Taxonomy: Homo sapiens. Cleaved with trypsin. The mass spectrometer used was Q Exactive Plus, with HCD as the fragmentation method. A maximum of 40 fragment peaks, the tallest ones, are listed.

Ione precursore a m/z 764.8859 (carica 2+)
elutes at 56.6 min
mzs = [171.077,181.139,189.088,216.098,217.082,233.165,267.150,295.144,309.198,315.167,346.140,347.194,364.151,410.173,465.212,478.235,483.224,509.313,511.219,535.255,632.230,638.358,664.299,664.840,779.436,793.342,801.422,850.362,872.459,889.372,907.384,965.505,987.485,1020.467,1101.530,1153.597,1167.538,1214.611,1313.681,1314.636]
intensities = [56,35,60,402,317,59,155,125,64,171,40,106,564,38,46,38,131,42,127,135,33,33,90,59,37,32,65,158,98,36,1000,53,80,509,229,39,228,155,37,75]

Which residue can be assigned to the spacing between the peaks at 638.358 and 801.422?
The two peaks differ by 163.064; this matches tyrosine (Y), residue mass 163.063.

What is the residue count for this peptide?
Residue count: 13.

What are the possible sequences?
1. TNVLNDAYENLTR[+6.0201] - 0.99

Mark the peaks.
181.139 is y1, 509.313 is y4, 638.358 is y5, 801.422 is y6, 872.459 is y7, 987.485 is y8, 1101.530 is y9, 1214.611 is y10, 1313.681 is y11, 216.098 is b2, 315.167 is b3, 1020.467 is b9, 346.140 is internal AYE-H2O, 364.151 is internal AYE

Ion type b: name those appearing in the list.
b2, b3 and b9.

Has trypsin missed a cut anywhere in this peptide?
No, none.